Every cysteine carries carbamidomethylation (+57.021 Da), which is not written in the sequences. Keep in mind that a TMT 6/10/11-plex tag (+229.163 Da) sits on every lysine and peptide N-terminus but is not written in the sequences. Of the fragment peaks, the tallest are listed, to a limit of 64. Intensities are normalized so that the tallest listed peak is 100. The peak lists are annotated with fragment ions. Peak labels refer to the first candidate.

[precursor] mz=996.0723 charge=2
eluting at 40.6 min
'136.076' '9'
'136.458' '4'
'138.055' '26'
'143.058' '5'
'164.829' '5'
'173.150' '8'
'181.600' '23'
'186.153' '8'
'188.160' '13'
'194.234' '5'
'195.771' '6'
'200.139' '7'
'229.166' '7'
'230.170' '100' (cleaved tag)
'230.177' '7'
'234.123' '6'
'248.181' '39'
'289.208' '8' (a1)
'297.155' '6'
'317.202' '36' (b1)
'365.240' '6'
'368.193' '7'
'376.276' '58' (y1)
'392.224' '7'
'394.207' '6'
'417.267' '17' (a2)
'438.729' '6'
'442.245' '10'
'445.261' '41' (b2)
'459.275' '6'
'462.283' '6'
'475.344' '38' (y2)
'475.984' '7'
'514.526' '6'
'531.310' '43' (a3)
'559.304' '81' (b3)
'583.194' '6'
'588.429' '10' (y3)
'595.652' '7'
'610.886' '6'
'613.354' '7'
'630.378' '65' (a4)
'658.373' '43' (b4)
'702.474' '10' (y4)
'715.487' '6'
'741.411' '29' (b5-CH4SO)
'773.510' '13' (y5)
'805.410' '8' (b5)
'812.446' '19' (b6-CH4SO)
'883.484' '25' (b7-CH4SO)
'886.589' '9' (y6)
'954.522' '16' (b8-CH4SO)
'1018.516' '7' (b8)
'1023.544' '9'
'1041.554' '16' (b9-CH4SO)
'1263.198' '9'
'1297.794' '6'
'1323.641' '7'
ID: SQNVM[Oxidation]AAASIANIVK
ID confidence: 99%
Alternatives: none
Modifications: oxidation on M5 | Molecular formula: C80[13C]8H153N21[15N]2O26S | Bonds covered: 12 of 14 | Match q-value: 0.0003 | Precursor neutral mass: 1990.130 Da

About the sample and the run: The biological source of the sample is Rattus norvegicus. Conditions of this sample: material: whole brain. Protease used: trypsin. Spectra were recorded on Orbitrap Fusion using HCD fragmentation.